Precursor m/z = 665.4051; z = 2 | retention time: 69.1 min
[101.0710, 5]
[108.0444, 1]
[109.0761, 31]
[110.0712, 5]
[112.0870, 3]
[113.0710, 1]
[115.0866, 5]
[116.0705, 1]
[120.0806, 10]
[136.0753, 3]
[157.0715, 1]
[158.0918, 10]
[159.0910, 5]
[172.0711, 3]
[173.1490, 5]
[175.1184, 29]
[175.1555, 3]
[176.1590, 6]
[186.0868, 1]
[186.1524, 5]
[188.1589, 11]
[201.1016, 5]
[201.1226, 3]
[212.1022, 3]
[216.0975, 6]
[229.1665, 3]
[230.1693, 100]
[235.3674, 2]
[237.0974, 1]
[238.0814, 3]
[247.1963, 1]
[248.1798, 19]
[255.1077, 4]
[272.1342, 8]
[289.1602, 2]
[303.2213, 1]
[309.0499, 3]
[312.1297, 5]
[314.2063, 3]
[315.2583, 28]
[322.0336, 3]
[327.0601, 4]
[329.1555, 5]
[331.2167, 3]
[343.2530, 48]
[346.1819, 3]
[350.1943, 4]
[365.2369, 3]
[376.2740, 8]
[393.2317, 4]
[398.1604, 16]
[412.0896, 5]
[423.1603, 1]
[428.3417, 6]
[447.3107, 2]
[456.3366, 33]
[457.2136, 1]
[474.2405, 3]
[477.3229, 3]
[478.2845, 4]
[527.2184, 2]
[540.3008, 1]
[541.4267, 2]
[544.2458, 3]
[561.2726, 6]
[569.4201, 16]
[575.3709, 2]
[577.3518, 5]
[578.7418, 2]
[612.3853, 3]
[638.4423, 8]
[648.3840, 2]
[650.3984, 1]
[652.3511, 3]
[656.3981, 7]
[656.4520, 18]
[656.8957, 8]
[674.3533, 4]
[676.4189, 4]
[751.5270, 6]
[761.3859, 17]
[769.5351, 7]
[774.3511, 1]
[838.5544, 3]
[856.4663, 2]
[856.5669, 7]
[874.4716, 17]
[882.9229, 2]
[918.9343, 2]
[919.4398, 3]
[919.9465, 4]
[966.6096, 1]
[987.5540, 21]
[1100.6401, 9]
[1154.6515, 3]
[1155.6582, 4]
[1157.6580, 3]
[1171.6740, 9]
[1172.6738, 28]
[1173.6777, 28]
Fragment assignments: [(101.0710, "Imm-Q"), (112.0870, "Imm-R-NH3"), (158.0918, "y1-NH3"), (172.0711, "internal GN"), (175.1184, "y1"), (186.0868, "internal QG"), (201.1226, "internal IS"), (216.0975, "internal SQ"), (230.1693, "whole tag"), (272.1342, "y2-NH3"), (289.1602, "y2"), (314.2063, "internal LIS"), (315.2583, "a1"), (329.1555, "y3-NH3"), (343.2530, "b1"), (346.1819, "y3"), (428.3417, "a2"), (456.3366, "b2"), (457.2136, "y4-NH3"), (474.2405, "y4"), (541.4267, "a3"), (544.2458, "y5-NH3"), (561.2726, "y5"), (569.4201, "b3"), (638.4423, "b4-H2O"), (656.3981, "precursor-H2O++"), (656.4520, "b4"), (656.8957, "precursor-NH3++"), (674.3533, "y6"), (751.5270, "b5-H2O"), (761.3859, "y7"), (769.5351, "b5"), (838.5544, "b6-H2O"), (856.4663, "y8-H2O"), (856.5669, "b6"), (874.4716, "y8"), (966.6096, "b7-H2O"), (987.5540, "y9")]
Best candidate: [TMT6plex]-LLISLSQGNR [99%]
Molecular formula: C55[13C]4H105N16[15N]O17
Theoretical neutral mass: 1328.7979 Da
Intensity explained: 58%
Protein: Annexin A11 (Anxa11, P97384)
Location: 335-344
Neutral mass: 1328.796 Da

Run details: The sample was prepared from Mus musculus. Recorded for this sample: material: CD4+ T cell blasts; extract: streptavidin affinity purification; mixed: p110δ-AviTag vs control pull-down, unstimulated vs TCR-stimulated. The protein sample was treated with trypsin for digestion. Fragmentation was carried out by HCD, with Q Exactive Plus as the instrument.